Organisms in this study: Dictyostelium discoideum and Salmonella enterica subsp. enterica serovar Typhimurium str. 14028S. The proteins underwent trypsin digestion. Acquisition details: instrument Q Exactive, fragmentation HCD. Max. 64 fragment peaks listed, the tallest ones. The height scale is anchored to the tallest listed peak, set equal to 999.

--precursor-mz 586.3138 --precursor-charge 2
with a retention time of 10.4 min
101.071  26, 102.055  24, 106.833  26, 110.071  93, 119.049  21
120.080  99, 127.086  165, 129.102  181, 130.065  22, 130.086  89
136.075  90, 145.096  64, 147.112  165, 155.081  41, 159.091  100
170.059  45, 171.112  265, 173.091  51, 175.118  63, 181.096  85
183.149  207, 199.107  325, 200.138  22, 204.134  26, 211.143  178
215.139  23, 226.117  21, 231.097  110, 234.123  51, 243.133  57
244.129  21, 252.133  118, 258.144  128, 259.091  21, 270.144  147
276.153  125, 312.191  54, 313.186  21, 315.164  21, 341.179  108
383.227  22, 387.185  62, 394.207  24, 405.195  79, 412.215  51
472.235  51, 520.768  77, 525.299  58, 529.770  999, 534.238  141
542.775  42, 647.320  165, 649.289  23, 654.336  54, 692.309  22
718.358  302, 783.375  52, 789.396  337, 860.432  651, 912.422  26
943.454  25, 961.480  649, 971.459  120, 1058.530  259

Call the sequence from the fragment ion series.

For the precursor at m/z 586.3138 in charge state 2+, the neutral mass is 1170.613 Da.

y ladder from the C-terminus, baseline water + proton = 19.018:
y1 147.112: +128.094 = K
y2 276.153: +129.041 = E
y3 405.195: +129.042 = E
y4 534.238: +129.043 = E
y5 647.320: +113.082 = L/I
y6 718.358: +71.038 = A
y7 789.396: +71.038 = A
y8 860.432: +71.036 = A
y9 961.480: +101.048 = T
y10 1058.530: +97.050 = P
How far from the last y ion to MH+? 113.09 = L/I

b-ion ladder, read starting at the N-terminus, from a single proton (1.007):
b2 211.143: +210.136 = possibly L/I + P (order not shown)
b3 312.191: +101.048 = T
b4 383.227: +71.036 = A
b6 525.299: +142.072 = possibly A + A

IPTAAALEEEK is the matched peptide, and its calculated mass is 1170.613 Da. Caveat: nothing in these steps tells L from I.

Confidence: 0.99
What each peak is:
y10++ 529.77
y8 860.43
y9 961.48
y7 789.40
int. PT 199.11
y6 718.36
int. PT-CO 171.11
y10 1058.53
a2 183.15
y1-H2O 129.10
b2 211.14
y5 647.32
y1 147.11
int. PTA 270.14
y4 534.24
y2-H2O 258.14
y2 276.15
int. PTA-H2O 252.13
int. EE-CO 231.10
int. PTAA 341.18
y1-NH3 130.09
int. PT-H2O 181.10
y3 405.20
y10-H2O++ 520.77
int. TA-CO 145.10
y3-H2O 387.19
b6 525.30
int. LE 243.13
b3 312.19
int. PTAAA 412.22
int. TA 173.09
y9-H2O++ 472.24
int. TA-H2O 155.08
imm. E 102.06
int. LE-CO 215.14
b4 383.23
int. EE 259.09
int. TAAA 315.16
int. TAA 244.13
int. TAA-H2O 226.12